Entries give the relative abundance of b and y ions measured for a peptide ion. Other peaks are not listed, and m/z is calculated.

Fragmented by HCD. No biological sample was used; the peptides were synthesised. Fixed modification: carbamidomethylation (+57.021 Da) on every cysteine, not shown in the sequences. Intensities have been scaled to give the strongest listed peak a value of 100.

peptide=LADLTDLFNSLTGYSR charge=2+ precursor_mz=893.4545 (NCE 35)
> m/z=300.155, intensity=100, annotation=b3
> m/z=1044.511, intensity=68, annotation=y9
> m/z=897.442, intensity=56, annotation=y8
> m/z=1373.670, intensity=41, annotation=y12
> m/z=783.400, intensity=40, annotation=y7
> m/z=1272.622, intensity=39, annotation=y11
> m/z=1157.595, intensity=32, annotation=y10
> m/z=583.283, intensity=30, annotation=y5
> m/z=482.236, intensity=24, annotation=y4
> m/z=185.128, intensity=20, annotation=b2
> m/z=262.151, intensity=16, annotation=y2
> m/z=696.367, intensity=16, annotation=y6
> m/z=629.314, intensity=13, annotation=b6
> m/z=175.119, intensity=12, annotation=y1
> m/z=413.239, intensity=9, annotation=b4
> m/z=1601.781, intensity=7, annotation=y14
> m/z=514.287, intensity=6, annotation=b5
> m/z=425.214, intensity=6, annotation=y3
> m/z=1486.754, intensity=5, annotation=y13
> m/z=742.398, intensity=4, annotation=b7
> m/z=687.338, intensity=2, annotation=y12^2
> m/z=889.467, intensity=2, annotation=b8
> m/z=1672.818, intensity=1, annotation=y15

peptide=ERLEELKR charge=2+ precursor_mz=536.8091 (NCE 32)
> m/z=472.288, intensity=100, annotation=y7^2
> m/z=175.119, intensity=98, annotation=y1
> m/z=898.499, intensity=76, annotation=b7
> m/z=787.467, intensity=33, annotation=y6
> m/z=657.320, intensity=21, annotation=b5
> m/z=416.298, intensity=20, annotation=y3
> m/z=545.341, intensity=18, annotation=y4
> m/z=770.404, intensity=12, annotation=b6
> m/z=674.383, intensity=9, annotation=y5
> m/z=286.151, intensity=8, annotation=b2
> m/z=303.214, intensity=5, annotation=y2
> m/z=394.237, intensity=4, annotation=y6^2
> m/z=399.235, intensity=2, annotation=b3

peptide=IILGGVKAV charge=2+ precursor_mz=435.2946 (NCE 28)
> m/z=643.414, intensity=100, annotation=y7
> m/z=227.175, intensity=93, annotation=b2
> m/z=530.330, intensity=48, annotation=y6
> m/z=317.218, intensity=36, annotation=y3
> m/z=756.498, intensity=9, annotation=y8
> m/z=322.211, intensity=9, annotation=y7^2
> m/z=473.308, intensity=9, annotation=y5
> m/z=118.086, intensity=4, annotation=y1
> m/z=189.123, intensity=3, annotation=y2
> m/z=340.259, intensity=3, annotation=b3
> m/z=416.287, intensity=3, annotation=y4
> m/z=752.503, intensity=2, annotation=b8
> m/z=378.753, intensity=2, annotation=y8^2
> m/z=553.371, intensity=1, annotation=b6
> m/z=397.281, intensity=1, annotation=b4
> m/z=454.302, intensity=1, annotation=b5
> m/z=681.466, intensity=1, annotation=b7
> m/z=376.755, intensity=1, annotation=b8^2

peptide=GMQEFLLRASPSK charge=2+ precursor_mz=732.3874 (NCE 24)
> m/z=331.198, intensity=100, annotation=y3
> m/z=1133.577, intensity=88, annotation=b10
> m/z=638.356, intensity=83, annotation=y11^2
> m/z=1018.604, intensity=46, annotation=y9
> m/z=1147.647, intensity=43, annotation=y10
> m/z=871.536, intensity=41, annotation=y8
> m/z=758.452, intensity=27, annotation=y7
> m/z=1317.662, intensity=24, annotation=b12
> m/z=645.368, intensity=22, annotation=y6
> m/z=147.113, intensity=16, annotation=y1
> m/z=509.806, intensity=15, annotation=y9^2
> m/z=418.230, intensity=15, annotation=y4
> m/z=593.239, intensity=14, annotation=b5
> m/z=317.128, intensity=12, annotation=b3
> m/z=1275.706, intensity=11, annotation=y11
> m/z=446.170, intensity=11, annotation=b4

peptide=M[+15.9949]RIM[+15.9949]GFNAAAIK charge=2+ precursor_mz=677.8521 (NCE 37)
> m/z=147.113, intensity=100, annotation=y1
> m/z=477.220, intensity=79, annotation=b8^2
> m/z=260.197, intensity=46, annotation=y2
> m/z=441.702, intensity=41, annotation=b7^2
> m/z=882.396, intensity=20, annotation=b7
> m/z=331.234, intensity=19, annotation=y3
> m/z=1095.507, intensity=15, annotation=b10
> m/z=953.433, intensity=14, annotation=b8
> m/z=402.271, intensity=12, annotation=y4
> m/z=1024.470, intensity=11, annotation=b9
> m/z=768.353, intensity=9, annotation=b6
> m/z=621.285, intensity=5, annotation=b5
> m/z=564.263, intensity=4, annotation=b4
> m/z=417.228, intensity=3, annotation=b3
> m/z=304.144, intensity=3, annotation=b2
> m/z=384.680, intensity=2, annotation=b6^2